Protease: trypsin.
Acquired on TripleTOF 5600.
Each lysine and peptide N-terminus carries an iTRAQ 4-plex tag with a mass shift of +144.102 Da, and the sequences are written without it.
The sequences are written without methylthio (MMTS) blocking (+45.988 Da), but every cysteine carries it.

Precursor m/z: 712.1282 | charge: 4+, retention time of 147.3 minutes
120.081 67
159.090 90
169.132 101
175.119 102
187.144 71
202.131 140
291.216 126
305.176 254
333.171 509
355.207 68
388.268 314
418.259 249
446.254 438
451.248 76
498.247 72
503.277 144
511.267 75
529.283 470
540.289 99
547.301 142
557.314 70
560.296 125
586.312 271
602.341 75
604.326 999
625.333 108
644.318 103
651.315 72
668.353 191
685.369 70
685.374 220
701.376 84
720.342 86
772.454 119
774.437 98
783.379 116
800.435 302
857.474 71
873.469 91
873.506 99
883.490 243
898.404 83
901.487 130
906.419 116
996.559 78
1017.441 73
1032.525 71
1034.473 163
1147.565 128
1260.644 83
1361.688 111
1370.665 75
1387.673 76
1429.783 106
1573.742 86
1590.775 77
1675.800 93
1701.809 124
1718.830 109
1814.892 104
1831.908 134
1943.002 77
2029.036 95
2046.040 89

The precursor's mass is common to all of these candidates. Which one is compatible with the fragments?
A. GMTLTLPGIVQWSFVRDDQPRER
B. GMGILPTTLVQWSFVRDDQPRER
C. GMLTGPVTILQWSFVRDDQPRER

C. Count the b and y ions that match: 8 for A, 8 for B and 15 for C.

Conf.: 99%
Ion assignments: imm F 120.081; imm W 159.090; y1 175.119; b1 202.131; a2 305.176; b2 333.171; a3 418.259; b3 446.254; b4-H2O 529.283; y4-NH3 540.289; b4 547.301; y4 557.314; b5-H2O 586.312; b5 604.326; y5-NH3 668.353; y5 685.374; b6 701.376; a7 772.454; y6-NH3 783.379; b7 800.435; b8-H2O 883.490; y7-NH3 898.404; b8 901.487; b9-H2O 996.559; y11-NH3 1387.673; y12-NH3 1573.742; y12 1590.775; y13-NH3 1701.809; y13 1718.830; y14-NH3 1814.892; y14 1831.908; b17-NH3 2029.036; y16 2046.040